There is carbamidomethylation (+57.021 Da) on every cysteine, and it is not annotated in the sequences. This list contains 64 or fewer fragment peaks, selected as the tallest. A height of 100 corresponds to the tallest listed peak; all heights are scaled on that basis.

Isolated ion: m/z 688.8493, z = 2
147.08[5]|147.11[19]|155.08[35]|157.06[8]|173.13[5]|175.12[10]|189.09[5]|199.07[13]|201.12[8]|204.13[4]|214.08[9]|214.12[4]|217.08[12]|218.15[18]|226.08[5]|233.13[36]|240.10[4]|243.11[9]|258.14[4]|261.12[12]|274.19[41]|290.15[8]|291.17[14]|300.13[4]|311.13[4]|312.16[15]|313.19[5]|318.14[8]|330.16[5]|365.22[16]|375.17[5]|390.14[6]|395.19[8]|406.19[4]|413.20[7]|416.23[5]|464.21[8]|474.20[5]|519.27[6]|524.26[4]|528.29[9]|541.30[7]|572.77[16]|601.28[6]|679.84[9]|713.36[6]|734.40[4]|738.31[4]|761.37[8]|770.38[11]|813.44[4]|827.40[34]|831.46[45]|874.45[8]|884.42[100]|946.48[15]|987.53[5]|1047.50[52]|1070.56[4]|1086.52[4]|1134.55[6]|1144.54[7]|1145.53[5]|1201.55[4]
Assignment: ESLTDPSKLDSGK (99%)
Chemical formula: C57H97N15O24
Mass error: +0.7 ppm
Explained intensity: 26%
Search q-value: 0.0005
Specificity: one end was not made by the enzyme
Residues whose order the peaks leave open: E1-S2, S7-K8
Ion assignments:
147.11	y1
189.09	a2
199.07	b2-H2O
204.13	y2
217.08	b2
291.17	y3
312.16	b3-H2O
313.19	PSK internal
330.16	b3
406.19	y4
413.20	b4-H2O
416.23	y8++
519.27	y5
524.26	y10++
679.84	precursor-H2O++
734.40	y7
813.44	y8-H2O
831.46	y8
946.48	y9
1086.52	b10

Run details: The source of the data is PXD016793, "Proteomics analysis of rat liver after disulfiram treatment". Species of origin: Rattus norvegicus. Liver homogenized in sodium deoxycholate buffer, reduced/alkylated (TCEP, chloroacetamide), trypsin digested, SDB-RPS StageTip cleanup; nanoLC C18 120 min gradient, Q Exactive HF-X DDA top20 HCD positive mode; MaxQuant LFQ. Recorded for this sample: strain: Sprague-Dawley; material: liver; treatment: disulfiram; dose: 100 mg/kg body weight; medium: standard diet; time: 12 weeks. Digestion was done with trypsin. These are HCD spectra.